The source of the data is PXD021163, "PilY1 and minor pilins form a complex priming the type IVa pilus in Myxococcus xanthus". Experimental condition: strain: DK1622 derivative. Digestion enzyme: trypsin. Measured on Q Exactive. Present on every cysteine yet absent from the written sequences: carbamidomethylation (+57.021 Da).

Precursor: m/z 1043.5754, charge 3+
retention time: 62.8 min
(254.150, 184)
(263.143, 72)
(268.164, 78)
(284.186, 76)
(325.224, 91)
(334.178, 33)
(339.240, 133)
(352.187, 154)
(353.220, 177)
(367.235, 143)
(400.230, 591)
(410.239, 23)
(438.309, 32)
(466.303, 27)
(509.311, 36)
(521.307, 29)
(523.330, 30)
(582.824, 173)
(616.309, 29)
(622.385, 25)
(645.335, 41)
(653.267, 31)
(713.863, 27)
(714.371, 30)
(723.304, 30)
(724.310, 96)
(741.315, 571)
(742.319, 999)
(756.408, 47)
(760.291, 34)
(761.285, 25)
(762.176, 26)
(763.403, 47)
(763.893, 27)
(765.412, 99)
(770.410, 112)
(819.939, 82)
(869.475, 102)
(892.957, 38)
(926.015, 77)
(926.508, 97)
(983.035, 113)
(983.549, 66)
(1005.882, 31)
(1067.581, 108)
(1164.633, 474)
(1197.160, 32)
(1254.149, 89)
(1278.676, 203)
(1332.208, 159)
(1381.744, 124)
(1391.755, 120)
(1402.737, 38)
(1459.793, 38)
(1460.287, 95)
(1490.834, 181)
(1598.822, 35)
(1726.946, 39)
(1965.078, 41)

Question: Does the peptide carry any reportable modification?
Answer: No, nothing to report.

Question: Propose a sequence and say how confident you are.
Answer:
1) IPGVVGVDAVMGGHLHVVLNPPQLLTDPAGR (confidence 0.99)

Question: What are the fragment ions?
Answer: 254.150 = int. PGV | 268.164 = b3+ | 339.240 = a4+ | 353.220 = int. PGVV | 367.235 = b4+ | 400.230 = y4+ | 410.239 = int. PGVVG | 438.309 = a5+ | 466.303 = b5+ | 523.330 = b6+ | 582.824 = y11++ | 616.309 = y6+ | 622.385 = b7+ | 645.335 = b14++ | 770.410 = b16++ | 819.939 = b17++ | 869.475 = b18++ | 926.015 = b19++ | 926.508 = b19++ M+1 | 983.035 = b20++ | 1005.882 = y30+++ | 1067.581 = y10+ | 1164.633 = y11+ | 1254.149 = y24++ | 1278.676 = y12+ | 1332.208 = y26++ | 1381.744 = y27++ | 1391.755 = y13+ | 1402.737 = b15+ | 1459.793 = y29++ | 1460.287 = y29++ M+1 | 1490.834 = y14+ | 1726.946 = y16+ | 1965.078 = b20+